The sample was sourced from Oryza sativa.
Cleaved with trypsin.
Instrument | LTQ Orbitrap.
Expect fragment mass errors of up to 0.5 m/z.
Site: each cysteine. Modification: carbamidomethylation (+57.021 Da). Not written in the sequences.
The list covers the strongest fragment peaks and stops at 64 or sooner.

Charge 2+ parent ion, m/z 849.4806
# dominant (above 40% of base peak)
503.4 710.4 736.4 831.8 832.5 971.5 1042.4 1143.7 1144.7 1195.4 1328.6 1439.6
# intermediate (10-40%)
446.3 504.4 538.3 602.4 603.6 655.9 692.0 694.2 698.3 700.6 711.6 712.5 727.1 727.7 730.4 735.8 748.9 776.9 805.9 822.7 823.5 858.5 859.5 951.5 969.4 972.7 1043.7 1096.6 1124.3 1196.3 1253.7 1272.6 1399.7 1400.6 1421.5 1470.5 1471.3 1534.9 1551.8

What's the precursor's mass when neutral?
Neutral mass = 2 × (m/z − 1.00728) = 1696.947 Da.

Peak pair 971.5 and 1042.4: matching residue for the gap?
They sit 70.9 apart, and that matches alanine (A) (residue mass 71.0).

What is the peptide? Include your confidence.
- VQAAGQTALQQVGSVIK (very strong)

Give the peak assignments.
446.3 [y4] | 503.4 [y5] | 504.4 [y5 M+1] | 538.3 [b6-NH3] | 602.4 [y6] | 655.9 [y13-H2O++ or b7] | 700.6 [y14++] | 730.4 [y7] | 735.8 [y15++] | 858.5 [y8] | 951.5 [b10-NH3] | 971.5 [y9] | 1042.4 [y10] | 1096.6 [b11] | 1143.7 [y11] | 1144.7 [y11 M+1] | 1195.4 [b12] | 1196.3 [b12 M+1] | 1253.7 [y12-H2O] | 1328.6 [y13] | 1399.7 [y14] | 1421.5 [b15-NH3] | 1551.8 [b16]